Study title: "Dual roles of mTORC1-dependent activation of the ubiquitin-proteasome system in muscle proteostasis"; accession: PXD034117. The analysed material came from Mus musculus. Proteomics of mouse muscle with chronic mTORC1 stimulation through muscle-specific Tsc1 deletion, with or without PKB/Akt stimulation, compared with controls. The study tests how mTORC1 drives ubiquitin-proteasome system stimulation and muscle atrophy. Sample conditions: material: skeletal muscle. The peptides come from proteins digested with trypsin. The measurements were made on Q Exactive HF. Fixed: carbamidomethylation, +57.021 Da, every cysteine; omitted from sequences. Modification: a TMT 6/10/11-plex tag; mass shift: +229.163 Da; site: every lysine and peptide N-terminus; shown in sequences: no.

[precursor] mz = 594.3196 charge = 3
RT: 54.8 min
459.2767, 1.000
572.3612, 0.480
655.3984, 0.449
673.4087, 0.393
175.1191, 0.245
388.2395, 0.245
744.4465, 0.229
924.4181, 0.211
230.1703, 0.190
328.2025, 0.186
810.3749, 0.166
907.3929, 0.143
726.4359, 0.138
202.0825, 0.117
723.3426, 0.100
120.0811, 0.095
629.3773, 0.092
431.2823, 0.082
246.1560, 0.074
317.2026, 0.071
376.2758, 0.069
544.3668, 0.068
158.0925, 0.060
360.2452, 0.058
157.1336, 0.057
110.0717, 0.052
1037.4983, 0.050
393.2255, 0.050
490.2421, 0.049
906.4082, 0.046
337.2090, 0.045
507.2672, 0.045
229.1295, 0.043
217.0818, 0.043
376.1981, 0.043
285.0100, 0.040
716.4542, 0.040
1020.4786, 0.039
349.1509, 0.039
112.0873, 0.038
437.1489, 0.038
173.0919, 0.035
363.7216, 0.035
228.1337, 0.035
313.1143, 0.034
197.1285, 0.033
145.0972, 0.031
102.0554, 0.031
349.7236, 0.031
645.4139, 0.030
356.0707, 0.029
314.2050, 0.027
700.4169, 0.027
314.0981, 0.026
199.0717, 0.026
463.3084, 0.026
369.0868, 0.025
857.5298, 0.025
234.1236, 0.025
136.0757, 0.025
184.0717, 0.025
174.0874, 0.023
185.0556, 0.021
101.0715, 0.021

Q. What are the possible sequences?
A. SAAITALNSESNFAR (99%)

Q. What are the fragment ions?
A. 459.2767 is b3; 572.3612 is b4; 655.3984 is b5-18; 673.4087 is b5; 175.1191 is y1; 388.2395 is b2; 744.4465 is b6; 924.4181 is y8; 230.1703 is cleaved tag; 810.3749 is y7; 907.3929 is y8-17; 726.4359 is b6-18; 202.0825 is internal NS; 723.3426 is y6; 120.0811 is Imm-F; 431.2823 is a3; 246.1560 is y2; 317.2026 is b1; 544.3668 is a4; 158.0925 is y1-17; 360.2452 is a2; 1037.4983 is y9; 393.2255 is y3; 490.2421 is y4-17; 906.4082 is y8-18; 507.2672 is y4; 229.1295 is y2-17; 217.0818 is internal SE; 376.1981 is y3-17; 716.4542 is a6; 1020.4786 is y9-17; 349.1509 is internal SNF; 112.0873 is Imm-R-17; 173.0919 is internal TA; 228.1337 is internal LN; 145.0972 is internal TA-28; 102.0554 is Imm-E; 645.4139 is a5; 199.0717 is internal SE-18; 857.5298 is b7; 184.0717 is internal NS-18; 174.0874 is internal NS-28

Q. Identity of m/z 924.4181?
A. m/z 924.4181 is due to y8, that is, the last 8 residues (NSESNFAR), charge 1+.